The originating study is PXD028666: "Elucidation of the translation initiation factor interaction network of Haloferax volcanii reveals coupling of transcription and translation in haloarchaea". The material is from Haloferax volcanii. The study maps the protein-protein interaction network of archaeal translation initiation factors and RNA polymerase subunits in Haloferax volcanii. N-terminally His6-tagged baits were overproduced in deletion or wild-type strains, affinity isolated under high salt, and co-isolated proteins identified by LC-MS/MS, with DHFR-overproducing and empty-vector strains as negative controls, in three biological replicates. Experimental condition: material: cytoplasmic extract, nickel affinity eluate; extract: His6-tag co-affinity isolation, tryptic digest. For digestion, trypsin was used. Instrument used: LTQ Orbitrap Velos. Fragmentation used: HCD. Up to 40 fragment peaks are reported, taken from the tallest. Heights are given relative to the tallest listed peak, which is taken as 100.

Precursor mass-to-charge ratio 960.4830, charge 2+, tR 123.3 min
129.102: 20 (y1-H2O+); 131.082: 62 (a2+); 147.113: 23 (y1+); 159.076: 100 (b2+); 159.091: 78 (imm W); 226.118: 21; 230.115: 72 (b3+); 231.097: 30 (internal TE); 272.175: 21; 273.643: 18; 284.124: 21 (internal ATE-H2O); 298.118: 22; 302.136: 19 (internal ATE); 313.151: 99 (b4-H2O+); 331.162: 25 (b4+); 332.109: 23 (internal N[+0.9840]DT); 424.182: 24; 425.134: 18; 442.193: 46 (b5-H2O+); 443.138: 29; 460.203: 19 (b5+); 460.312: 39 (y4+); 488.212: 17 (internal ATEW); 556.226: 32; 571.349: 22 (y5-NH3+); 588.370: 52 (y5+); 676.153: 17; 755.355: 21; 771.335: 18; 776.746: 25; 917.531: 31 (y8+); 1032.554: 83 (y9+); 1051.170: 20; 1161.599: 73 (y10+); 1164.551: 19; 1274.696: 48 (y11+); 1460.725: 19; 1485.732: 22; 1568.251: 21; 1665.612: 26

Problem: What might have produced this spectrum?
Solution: SAATEWLEN[+0.9840]DTIQSLLK
Chance of being right: 99%